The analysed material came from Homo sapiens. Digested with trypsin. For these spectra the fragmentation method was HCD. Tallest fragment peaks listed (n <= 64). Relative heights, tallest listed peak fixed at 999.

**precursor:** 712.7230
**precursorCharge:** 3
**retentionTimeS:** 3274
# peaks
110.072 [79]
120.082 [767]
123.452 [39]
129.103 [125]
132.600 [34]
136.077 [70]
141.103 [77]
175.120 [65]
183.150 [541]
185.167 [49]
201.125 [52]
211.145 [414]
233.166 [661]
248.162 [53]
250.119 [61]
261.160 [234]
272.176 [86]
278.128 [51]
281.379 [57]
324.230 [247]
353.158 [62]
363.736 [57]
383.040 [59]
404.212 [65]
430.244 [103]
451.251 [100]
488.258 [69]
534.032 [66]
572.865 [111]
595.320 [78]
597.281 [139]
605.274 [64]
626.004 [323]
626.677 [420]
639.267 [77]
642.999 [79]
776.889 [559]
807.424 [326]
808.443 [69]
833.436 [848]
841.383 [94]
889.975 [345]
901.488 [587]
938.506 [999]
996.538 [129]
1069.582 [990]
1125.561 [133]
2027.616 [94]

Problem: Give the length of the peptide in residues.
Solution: It contains 19 residues.

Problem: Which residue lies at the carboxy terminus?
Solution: R, that is, arginine.

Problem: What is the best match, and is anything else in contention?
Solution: FLPLLMTNHPAPNLFGTPR
Estimated probability: 99%

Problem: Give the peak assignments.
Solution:
mz,ion
110.072,imm H
120.082,imm F
175.120,y1
183.150,internal-LP-CO
211.145,internal-LP
233.166,a2
261.160,b2
272.176,y2
324.230,internal-LPL
353.158,internal-TNH
430.244,y4
451.251,y8^2+
595.320,y11-NH3^2+
626.004,y17^3+
776.889,y14^2+
833.436,y15^2+
889.975,y16^2+
901.488,y8
938.506,y17^2+
1069.582,y10